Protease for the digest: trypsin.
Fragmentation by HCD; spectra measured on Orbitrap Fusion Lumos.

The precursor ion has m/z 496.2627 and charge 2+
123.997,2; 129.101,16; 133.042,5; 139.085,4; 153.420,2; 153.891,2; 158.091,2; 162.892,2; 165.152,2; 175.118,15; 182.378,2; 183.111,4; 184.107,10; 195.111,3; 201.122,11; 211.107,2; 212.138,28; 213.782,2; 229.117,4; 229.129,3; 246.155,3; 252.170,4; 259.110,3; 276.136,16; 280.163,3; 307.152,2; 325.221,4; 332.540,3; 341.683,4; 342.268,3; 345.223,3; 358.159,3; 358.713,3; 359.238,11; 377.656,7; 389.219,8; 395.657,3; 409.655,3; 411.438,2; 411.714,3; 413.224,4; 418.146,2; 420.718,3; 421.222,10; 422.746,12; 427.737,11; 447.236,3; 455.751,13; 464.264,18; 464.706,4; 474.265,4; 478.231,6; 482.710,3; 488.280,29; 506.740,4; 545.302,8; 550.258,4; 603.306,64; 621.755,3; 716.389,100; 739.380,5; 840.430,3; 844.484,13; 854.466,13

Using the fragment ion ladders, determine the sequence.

Since the precursor at m/z 496.2627 has charge 2+, its neutral mass is 990.511 Da.

y ions: C-terminus first, starting mass water plus a proton (19.018):
y1 175.118: +156.100 = R
y2 246.155: +71.037 = A
y3 359.238: +113.083 = L/I
y4 488.280: +129.042 = E
y5 603.306: +115.026 = D
y6 716.389: +113.083 = L/I
y7 844.484: +128.095 = K
Difference between MH+ and the last y ion: 147.03 = M(+15.99)

b ions read from the N-terminal end; the starting point is a proton (1.007):
b2 276.136: +275.129 = a gap (could be F + Q, or K + M(+15.99), in either order)
b3 389.219: +113.083 = L/I

Calculated mass 990.517 Da; matched peptide M(ox)KLDEIAR. These steps cannot tell L from I.

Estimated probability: 0.99
Ion assignments: {"158.091": "y1-NH3", "175.118": "y1", "201.122": "int. LD-CO", "212.138": "b2-CH4SO", "229.117": "int. LD", "229.129": "y2-NH3", "246.155": "y2", "259.110": "b2-NH3", "276.136": "b2", "325.221": "b3-CH4SO", "358.159": "int. LDE", "359.238": "y3", "389.219": "b3", "422.746": "y7²⁺", "464.264": "p-CH4SO²⁺", "488.280": "y4", "603.306": "y5", "716.389": "y6", "844.484": "y7"}